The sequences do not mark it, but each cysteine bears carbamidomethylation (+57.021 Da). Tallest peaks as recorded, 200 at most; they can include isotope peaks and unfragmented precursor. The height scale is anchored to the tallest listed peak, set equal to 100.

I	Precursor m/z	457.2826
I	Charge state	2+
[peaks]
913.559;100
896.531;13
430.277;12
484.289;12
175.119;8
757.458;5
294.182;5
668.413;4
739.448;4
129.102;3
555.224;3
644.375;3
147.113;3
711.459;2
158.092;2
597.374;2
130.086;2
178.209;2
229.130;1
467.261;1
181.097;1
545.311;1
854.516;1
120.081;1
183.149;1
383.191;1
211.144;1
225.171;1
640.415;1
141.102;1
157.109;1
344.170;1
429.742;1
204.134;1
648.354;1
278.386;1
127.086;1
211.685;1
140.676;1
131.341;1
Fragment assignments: 175.119: y1 +R, 430.277: y4 +IAA, 545.311: y5 +D, 644.375: y6 +V, 757.458: y7 +L, 484.289: b4, 597.374: b5 +I, 668.413: b6 +A, 739.448: b7 +A, 157.109: y1-H2O, 158.092: y1-NH3, 229.130: y2-NH3, 467.261: b4-NH3, 640.415: a6, 913.559: precursor
Peptide call: RLVDIAAR [near certain, 99%]
Modifications: none | Elemental formula: C39H72N14O11 | Theoretical neutral mass: 912.5505 Da | Precursor mass error: +0.2 ppm | Share of listed intensity explained: 77% | Bond coverage: 7 of 7 | Precursor neutral mass: 912.551 Da | Residues whose order the peaks leave open: none

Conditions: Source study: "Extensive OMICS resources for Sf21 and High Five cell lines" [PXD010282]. Species listed for the study: Spodoptera frugiperda and Trichoplusia ni. Sample conditions: strain: High Five; material: cells; extract: tryptic peptides, high pH reversed-phase prefractionated; method: MaxQuant Andromeda peak list, HCD FTMS. Proteins were cut into peptides with trypsin. Fragment peaks have been charge-reduced to 1+ wherever their charge could be determined.